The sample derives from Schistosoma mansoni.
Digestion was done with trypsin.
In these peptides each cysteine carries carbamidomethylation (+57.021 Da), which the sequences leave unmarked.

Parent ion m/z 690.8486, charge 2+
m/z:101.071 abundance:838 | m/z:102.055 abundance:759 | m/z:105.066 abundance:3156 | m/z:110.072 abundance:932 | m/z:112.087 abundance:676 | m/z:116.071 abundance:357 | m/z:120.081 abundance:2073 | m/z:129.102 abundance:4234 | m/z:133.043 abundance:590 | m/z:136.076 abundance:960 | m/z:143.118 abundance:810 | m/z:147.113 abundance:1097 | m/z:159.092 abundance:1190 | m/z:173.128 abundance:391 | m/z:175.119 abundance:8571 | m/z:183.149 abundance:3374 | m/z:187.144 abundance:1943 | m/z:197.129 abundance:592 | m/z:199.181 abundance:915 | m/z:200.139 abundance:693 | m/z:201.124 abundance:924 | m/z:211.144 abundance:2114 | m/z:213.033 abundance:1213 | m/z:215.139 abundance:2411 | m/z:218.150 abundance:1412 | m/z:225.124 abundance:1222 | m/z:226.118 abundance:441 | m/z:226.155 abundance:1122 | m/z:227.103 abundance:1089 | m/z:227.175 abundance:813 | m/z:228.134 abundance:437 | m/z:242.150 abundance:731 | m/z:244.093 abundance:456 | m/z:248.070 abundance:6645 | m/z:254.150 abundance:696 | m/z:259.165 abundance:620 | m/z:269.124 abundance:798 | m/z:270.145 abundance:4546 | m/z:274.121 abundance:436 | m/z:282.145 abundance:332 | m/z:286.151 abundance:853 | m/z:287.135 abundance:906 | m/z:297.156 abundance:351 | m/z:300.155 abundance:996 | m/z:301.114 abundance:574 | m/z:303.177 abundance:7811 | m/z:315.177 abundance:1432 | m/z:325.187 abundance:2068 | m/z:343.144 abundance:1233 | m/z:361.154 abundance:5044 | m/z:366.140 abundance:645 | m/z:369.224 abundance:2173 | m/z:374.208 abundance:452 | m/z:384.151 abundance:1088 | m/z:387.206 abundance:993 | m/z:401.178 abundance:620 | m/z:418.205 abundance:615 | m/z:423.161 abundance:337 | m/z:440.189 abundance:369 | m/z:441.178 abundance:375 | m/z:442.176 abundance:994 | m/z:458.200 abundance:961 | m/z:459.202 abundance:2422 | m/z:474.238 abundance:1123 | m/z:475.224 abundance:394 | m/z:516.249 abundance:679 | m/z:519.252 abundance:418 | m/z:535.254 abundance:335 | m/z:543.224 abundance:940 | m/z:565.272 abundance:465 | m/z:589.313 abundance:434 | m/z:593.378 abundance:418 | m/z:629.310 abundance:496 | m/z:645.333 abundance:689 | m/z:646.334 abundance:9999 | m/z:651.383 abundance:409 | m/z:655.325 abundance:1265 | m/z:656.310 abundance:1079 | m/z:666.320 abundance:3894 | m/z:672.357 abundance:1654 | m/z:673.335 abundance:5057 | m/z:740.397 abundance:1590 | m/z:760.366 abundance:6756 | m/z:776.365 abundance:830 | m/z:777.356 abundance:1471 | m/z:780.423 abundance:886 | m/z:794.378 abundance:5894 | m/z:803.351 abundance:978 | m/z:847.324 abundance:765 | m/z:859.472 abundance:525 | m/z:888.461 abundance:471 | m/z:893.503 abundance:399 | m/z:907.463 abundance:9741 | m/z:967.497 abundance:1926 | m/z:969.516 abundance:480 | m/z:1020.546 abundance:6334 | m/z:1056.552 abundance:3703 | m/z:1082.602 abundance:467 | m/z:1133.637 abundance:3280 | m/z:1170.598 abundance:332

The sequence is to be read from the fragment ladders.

The precursor ion at m/z 690.8486 carries charge 2+, so its neutral mass is 1379.683 Da.

Reading from the C-terminal end, the y series starts at water plus a proton (19.018):
y1 175.119: +156.101 = R
y2 303.177: +128.058 = Q
y3 418.205: +115.028 = D
y4 519.252: +101.047 = T
y5 666.320: +147.068 = F
y6 794.378: +128.058 = Q
y7 907.463: +113.085 = L/I
y8 1020.546: +113.083 = L/I
y9 1133.637: +113.091 = L/I
From the last y ion to the intact peptide (MH+): 247.05 = maybe C(+57.02) + S; order not shown

The b ions, taken from the N-terminus, build up from a proton (1.007):
b2 248.070: +247.063 = maybe C(+57.02) + S; order not shown
b3 361.154: +113.084 = L/I
b4 474.238: +113.084 = L/I

Putting the steps together: <gap 247.063>LLLQFTDQR. This is not a full sequence. L is written for L/I.

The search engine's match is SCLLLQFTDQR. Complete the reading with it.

The gap of 247.063 is SC(cam), calculated 247.063.
Whole peptide: calculated 1379.687 Da, measured 1379.683.

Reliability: 99%
Peak identities: 101.071: imm. Q | 112.087: imm. R-NH3 | 120.081: imm. F | 133.043: imm. C(cam) | 175.119: y1 | 248.070: b2 | 286.151: y2-NH3 | 303.177: y2 | 343.144: b3-H2O | 361.154: b3 | 387.206: CLL internal | 401.178: y3-NH3 | 418.205: y3 | 474.238: b4 | 519.252: y4 | 666.320: y5 | 776.365: y6-H2O | 777.356: y6-NH3 | 794.378: y6 | 907.463: y7 | 1020.546: y8 | 1133.637: y9